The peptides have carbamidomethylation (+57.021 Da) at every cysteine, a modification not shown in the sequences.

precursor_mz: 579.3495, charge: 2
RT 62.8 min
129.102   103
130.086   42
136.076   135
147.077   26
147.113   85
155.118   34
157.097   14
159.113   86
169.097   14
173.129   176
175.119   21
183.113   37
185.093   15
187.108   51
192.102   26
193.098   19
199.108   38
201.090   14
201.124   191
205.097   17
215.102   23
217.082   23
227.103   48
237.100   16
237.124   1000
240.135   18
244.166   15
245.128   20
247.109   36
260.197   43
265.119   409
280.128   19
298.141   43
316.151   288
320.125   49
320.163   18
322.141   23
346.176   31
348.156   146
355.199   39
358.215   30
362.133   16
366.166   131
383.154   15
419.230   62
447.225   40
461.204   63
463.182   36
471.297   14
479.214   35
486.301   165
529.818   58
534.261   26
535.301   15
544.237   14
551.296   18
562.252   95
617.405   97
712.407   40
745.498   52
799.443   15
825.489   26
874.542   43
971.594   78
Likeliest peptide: VSPEKPFILK, probability 99%
Mods: none | Molecular formula: C56H92N12O14 | Error: -1.0 ppm | Explained intensity: 20% | Bonds covered: 7 of 9 | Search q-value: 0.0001 | Order not shown by the fragments: P6-I8
Ions assigned:
486.301 y8^2
129.102 y1-H2O
617.405 y5
159.113 a2
147.113 y1
971.594 y8
529.818 y9^2
745.498 y6
187.108 b2
260.197 y2
874.542 y7
130.086 y1-NH3
169.097 b2-H2O

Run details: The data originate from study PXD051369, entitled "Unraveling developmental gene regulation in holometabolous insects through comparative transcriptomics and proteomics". Taxonomy: Bombyx mori. Conditions of this sample: material: whole animal; time: egg, freshly laid (white); stage: egg. Cleavage enzyme: trypsin. MS/MS on Orbitrap Exploris 480, fragmentation by HCD.